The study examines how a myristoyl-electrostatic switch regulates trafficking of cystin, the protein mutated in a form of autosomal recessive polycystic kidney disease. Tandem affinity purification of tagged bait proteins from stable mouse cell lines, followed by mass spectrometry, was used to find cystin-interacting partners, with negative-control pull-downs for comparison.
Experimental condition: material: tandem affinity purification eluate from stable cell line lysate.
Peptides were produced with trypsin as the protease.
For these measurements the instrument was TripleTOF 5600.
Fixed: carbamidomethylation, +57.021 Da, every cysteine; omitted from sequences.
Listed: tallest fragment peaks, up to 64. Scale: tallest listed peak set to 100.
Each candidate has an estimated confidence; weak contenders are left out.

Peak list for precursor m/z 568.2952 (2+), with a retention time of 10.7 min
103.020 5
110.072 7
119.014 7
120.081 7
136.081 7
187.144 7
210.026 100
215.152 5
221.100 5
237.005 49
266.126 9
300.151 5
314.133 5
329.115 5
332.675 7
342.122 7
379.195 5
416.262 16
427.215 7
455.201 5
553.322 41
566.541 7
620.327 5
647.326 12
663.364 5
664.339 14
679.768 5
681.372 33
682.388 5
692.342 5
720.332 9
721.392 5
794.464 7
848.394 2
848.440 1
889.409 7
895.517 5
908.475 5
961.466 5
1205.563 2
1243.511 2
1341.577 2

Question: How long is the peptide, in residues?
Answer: The peptide is 9 residues long.

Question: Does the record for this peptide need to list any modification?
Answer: Yes. What should be reported: cyclisation to pyroglutamate on the N-terminus.

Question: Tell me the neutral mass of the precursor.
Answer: 1134.576 Da = 2 × (m/z − 1.00728).

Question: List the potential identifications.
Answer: (pyro)-QETIQHQLR (0.99)

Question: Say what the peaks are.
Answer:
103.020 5 ?
110.072 7 H immonium
119.014 7 ?
120.081 7 ?
136.081 7 ?
187.144 7 ?
210.026 100 ?
215.152 5 ?
221.100 5 ?
237.005 49 ?
266.126 9 ?
300.151 5 ?
314.133 5 a3
329.115 5 ?
332.675 7 y5-NH3++
342.122 7 ?
379.195 5 ?
416.262 16 y3
427.215 7 ?
455.201 5 ?
553.322 41 y4
566.541 7 ?
620.327 5 ?
647.326 12 ?
663.364 5 ?
664.339 14 ?
679.768 5 ?
681.372 33 y5
682.388 5 ?
692.342 5 a6
720.332 9 b6
721.392 5 ?
794.464 7 y6
848.394 2 b7
848.440 1 ?
889.409 7 ?
895.517 5 y7
908.475 5 ?
961.466 5 b8
1205.563 2 ?
1243.511 2 ?
1341.577 2 ?

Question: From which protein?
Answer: Intraflagellar transport protein 81 homolog (Ift81, O35594), residues 439 to 447.

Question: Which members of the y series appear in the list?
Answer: y3, y4, y5, y6 and y7.

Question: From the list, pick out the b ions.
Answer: b6, b7 and b8.